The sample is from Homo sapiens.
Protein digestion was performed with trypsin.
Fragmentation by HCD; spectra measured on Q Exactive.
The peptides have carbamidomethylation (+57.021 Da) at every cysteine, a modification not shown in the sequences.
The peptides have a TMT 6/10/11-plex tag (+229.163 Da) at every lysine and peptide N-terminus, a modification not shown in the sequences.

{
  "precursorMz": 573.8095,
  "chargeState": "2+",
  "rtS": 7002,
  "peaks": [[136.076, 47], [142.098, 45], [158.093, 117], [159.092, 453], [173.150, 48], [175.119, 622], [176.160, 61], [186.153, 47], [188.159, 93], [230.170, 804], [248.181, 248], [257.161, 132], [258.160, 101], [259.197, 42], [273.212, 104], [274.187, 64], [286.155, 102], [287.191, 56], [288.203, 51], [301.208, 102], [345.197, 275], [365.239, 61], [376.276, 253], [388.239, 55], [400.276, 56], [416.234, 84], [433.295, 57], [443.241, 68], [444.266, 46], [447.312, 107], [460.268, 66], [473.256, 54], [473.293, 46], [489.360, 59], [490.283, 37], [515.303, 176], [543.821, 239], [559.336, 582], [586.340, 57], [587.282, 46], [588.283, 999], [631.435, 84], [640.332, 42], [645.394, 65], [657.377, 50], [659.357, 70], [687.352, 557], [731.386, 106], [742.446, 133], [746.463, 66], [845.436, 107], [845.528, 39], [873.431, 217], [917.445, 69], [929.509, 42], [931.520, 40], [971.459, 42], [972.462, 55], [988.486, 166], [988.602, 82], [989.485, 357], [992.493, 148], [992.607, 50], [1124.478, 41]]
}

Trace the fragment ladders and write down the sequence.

Precursor at m/z 573.8095 and 2+, hence neutral mass 1145.604 Da.

The y-ion series, read from the C-terminus, with a start of 19.018 (water plus a proton):
y1 175.119: +156.101 = R
y2 274.187: +99.068 = V
y3 460.268: +186.081 = W
y4 559.336: +99.068 = V
y6 731.386: +172.050 = possibly D + G
The gap from the last y ion to the whole peptide (MH+) is 415.23, which corresponds to possibly W, or A + D, or E + G, after taking off the terminal +229.16

We read the b series from the N-terminus, starting from a proton (1.007):
b1 287.191: +286.184 = G with the terminal +229.16
b2 416.234: +129.043 = E
b3 473.256: +57.022 = G
b4 588.283: +115.027 = D
b5 687.352: +99.069 = V
b6 873.431: +186.079 = W
Beyond the last b ion, up to the whole peptide (MH+, less water): 255.17 = possibly R + V

Calculated mass 1145.603 Da; matched peptide GEGDVWVR.

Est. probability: 99%
Fragment matches:
588.283 → b4
230.170 → tag ion
175.119 → y1
559.336 → y4
687.352 → b5
159.092 → Imm-W
873.431 → b6
257.161 → y2-NH3
158.093 → y1-NH3
845.436 → a6
731.386 → y6
286.155 → internal VW
258.160 → internal VW-CO
416.234 → b2
659.357 → a5
443.241 → y3-NH3
460.268 → y3
274.187 → y2
287.191 → b1
388.239 → a2
473.256 → b3
259.197 → a1
Apparently also in the isolation window: AVDAALK [z=2] - y1 376.276, b2 400.276, y2 489.360, b3 515.303, b4 586.340, y4 631.435, b5 657.377, y5 746.463, y6 845.528